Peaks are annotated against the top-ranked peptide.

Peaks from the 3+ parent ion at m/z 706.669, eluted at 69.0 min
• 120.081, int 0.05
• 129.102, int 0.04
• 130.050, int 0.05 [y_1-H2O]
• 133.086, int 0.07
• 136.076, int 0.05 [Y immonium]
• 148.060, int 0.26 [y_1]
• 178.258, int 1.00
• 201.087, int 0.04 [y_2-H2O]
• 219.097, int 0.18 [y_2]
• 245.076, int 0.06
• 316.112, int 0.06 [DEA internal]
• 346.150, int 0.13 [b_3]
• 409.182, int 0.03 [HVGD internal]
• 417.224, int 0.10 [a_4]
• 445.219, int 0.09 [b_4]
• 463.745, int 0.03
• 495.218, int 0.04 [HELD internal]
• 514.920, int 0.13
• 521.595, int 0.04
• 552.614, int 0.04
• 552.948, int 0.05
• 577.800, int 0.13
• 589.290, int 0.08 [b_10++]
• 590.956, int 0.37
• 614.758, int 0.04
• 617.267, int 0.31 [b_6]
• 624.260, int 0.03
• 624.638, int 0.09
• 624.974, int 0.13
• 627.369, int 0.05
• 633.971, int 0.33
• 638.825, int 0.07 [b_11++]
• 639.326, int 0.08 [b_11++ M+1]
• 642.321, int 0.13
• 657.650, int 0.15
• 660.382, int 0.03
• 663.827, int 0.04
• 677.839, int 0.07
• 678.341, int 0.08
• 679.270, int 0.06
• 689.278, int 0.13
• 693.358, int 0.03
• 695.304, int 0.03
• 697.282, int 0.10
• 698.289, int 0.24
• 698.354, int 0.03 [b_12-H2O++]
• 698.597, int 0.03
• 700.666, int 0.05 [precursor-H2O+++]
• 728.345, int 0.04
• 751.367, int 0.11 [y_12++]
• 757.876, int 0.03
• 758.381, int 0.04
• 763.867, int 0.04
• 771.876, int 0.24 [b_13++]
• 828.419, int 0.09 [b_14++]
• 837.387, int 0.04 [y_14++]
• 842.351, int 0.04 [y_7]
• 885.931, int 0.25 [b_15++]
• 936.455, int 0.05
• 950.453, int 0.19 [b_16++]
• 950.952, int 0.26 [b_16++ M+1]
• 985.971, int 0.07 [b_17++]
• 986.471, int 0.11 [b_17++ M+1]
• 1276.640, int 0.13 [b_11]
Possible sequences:
#1 (pyro)-QPHVGDYRQLVHELDEAE, probability 99%
Modified residues: cyclisation to pyroglutamate on the N-terminus
Backbone bonds with an ion: 10 of 17
Protein match: Proteasome activator complex subunit 1 (PSME1, Q06323)
Organism: Homo sapiens
Measured neutral mass: 2116.985 Da
Order not shown by the fragments: Q1-H3, G5-D6, Y7-L10, H12-E13

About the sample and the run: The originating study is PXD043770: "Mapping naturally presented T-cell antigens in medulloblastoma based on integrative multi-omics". The material is from Homo sapiens. Immunopeptidomics atlas of medulloblastoma: HLA class I and class II peptides were immunoprecipitated from tumors of patients and sequenced by LC-MS/MS to find tumor-associated antigens, compared against a benign immunopeptidome database and integrated with transcriptomic and epigenetic data. Each tumor gives HLA class I and, for some, class II eluates, often with repeated injections. Recorded for this sample: material: brain tumor tissue; clinical group: medulloblastoma; extract: HLA class II immunoprecipitation (Tü39 and L243). These peptides were analyzed without prior protease digestion. The measurements used Orbitrap Fusion Lumos as the mass spectrometer and HCD for fragmentation.